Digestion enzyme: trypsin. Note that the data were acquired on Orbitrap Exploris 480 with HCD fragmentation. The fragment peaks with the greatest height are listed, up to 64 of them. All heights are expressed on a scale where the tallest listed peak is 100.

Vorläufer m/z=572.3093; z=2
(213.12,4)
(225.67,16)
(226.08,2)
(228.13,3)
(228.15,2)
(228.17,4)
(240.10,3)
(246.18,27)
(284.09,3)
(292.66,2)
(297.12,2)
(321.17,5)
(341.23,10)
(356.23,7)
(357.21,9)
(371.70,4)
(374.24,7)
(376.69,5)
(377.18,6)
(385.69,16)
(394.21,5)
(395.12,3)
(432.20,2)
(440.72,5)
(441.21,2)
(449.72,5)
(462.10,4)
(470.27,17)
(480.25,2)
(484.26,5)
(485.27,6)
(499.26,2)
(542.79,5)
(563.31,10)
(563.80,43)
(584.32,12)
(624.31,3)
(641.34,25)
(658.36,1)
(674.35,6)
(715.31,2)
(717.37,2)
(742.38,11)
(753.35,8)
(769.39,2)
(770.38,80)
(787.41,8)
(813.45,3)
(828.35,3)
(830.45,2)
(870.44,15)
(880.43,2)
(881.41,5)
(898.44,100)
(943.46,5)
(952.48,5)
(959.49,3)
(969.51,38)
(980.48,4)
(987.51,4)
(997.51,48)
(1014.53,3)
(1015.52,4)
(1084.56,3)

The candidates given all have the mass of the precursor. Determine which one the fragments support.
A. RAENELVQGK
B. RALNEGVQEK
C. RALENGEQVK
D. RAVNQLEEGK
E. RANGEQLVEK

C - RALENGEQVK. Matched fragment ions of the b and y series: 4 for A, 9 for B, 17 for C, 4 for D and 5 for E.

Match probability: 0.99
Identified fragments: 228.13 is internal QV | 228.15 is b2+ | 228.17 is y2-H2O+ | 246.18 is y2+ | 292.66 is b5++ | 321.17 is b6++ | 341.23 is b3+ | 356.23 is y3-H2O+ | 357.21 is y3-NH3+ | 374.24 is y3+ | 376.69 is b7-H2O++ | 377.18 is b7-NH3++ | 385.69 is b7++ | 440.72 is b8-H2O++ | 441.21 is b8-NH3++ | 449.72 is b8++ | 470.27 is b4+ | 485.27 is y4-H2O+ | 499.26 is b9++ | 563.31 is parent-H2O++ | 563.80 is parent-NH3++ | 584.32 is b5+ | 624.31 is b6-NH3+ | 641.34 is b6+ | 674.35 is y6+ | 742.38 is a7+ | 753.35 is b7-NH3+ | 770.38 is b7+ | 870.44 is a8+ | 880.43 is b8-H2O+ | 881.41 is b8-NH3+ | 898.44 is b8+ | 969.51 is a9+ | 980.48 is b9-NH3+ | 987.51 is y9+ | 997.51 is b9+